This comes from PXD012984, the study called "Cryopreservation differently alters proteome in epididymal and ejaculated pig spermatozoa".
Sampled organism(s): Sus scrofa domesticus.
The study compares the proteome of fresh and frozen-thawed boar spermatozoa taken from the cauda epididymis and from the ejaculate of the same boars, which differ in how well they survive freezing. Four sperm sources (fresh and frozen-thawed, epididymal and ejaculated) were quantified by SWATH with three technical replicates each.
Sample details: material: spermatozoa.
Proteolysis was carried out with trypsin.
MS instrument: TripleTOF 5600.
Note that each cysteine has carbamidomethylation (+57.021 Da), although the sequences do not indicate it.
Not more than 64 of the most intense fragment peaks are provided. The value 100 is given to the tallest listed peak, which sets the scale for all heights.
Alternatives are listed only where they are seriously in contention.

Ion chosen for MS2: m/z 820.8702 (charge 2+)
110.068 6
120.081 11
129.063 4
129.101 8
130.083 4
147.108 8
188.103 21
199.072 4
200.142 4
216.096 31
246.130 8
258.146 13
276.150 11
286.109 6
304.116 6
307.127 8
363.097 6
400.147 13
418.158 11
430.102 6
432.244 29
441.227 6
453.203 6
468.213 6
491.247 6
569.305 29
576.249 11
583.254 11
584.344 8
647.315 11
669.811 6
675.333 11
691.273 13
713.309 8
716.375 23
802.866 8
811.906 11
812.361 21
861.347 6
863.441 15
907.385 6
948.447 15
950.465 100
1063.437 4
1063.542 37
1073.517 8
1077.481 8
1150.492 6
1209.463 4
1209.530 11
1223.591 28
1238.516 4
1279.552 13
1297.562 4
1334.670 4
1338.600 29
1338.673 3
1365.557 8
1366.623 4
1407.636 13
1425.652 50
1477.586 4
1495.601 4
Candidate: NTSDCISFFHGVEK
Certainty: 99%
Could also be: -
Modifications: only the fixed ones | Molecular formula: C71H105N19O24S | Calculated monoisotopic mass: 1639.7301 Da | Error: -2.6 ppm | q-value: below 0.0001 | Neutral mass: 1639.726 Da
Ion assignments: 120.081 (imm. F); 129.101 (y1-H2O); 188.103 (a2); 199.072 (b2-NH3); 216.096 (b2); 258.146 (y2-H2O); 276.150 (y2); 286.109 (b3-NH3); 304.116 (int TSD); 363.097 (int SDC); 400.147 (b4-H2O); 418.158 (b4); 432.244 (y4); 441.227 (int FHGV); 569.305 (y5); 669.811 (y11²⁺); 691.273 (b6); 716.375 (y6); 812.361 (p-NH3²⁺); 863.441 (y7); 950.465 (y8); 1063.542 (y9); 1223.591 (y10); 1338.600 (y11); 1407.636 (y12-H2O); 1425.652 (y12); 1477.586 (b13-NH3)